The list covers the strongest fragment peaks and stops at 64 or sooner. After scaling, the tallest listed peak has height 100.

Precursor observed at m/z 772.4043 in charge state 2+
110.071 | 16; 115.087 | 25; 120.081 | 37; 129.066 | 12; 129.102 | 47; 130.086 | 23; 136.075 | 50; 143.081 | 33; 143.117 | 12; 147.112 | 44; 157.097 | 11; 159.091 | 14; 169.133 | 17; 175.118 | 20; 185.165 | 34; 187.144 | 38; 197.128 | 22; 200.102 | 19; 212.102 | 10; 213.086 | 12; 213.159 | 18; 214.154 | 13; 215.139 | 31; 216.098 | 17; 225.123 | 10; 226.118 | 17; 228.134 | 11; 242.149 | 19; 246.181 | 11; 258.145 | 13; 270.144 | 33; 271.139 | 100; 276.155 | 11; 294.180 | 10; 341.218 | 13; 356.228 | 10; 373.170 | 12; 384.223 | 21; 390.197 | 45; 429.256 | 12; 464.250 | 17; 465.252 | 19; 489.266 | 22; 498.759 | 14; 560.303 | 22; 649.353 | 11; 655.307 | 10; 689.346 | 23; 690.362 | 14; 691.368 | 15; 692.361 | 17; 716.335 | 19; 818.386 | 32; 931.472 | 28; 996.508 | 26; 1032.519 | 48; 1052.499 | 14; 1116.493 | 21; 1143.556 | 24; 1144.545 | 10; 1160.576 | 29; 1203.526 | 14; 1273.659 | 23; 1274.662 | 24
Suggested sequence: AAQLQTLEEAVNEK 99%
Modified residues: none; Formula: C65H110N18O25; Monoisotopic mass: 1542.7890 Da; Mass error: +3.3 ppm; Matched intensity: 58%; Bonds covered: 12 of 13; Source protein: Alanyl-tRNA synthetase domain containing 1 (AARSD1, A0A671U1Q3); Position in protein: 147-160; Precursor neutral mass: 1542.794 Da; Order not shown by the fragments: none
Assignments: 147.11 y1, 276.16 y2, 390.20 y3, 489.27 y4, 560.30 y5, 689.35 y6, 818.39 y7, 931.47 y8, 1032.52 y9, 1160.58 y10, 1273.66 y11, 143.08 b2, 271.14 b3, 384.22 b4, 129.10 y1-H2O, 130.09 y1-NH3, 258.15 y2-H2O, 373.17 y3-NH3, 1143.56 y10-NH3, 692.36 y12-H2O 2+, 115.09 a2, 356.23 a4, 187.14 internal TL-CO, 197.13 internal TL-H2O, 200.10 internal AQ, 214.15 internal QL-CO, 215.14 internal TL, 242.15 internal QL, 1274.66 y11 isotope

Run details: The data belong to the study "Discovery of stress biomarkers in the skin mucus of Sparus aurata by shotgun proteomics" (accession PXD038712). The analysed material came from Sparus aurata. Sample conditions: material: skin mucus; treatment: hypoxia. Proteolysis: trypsin. Spectrometer: Q Exactive.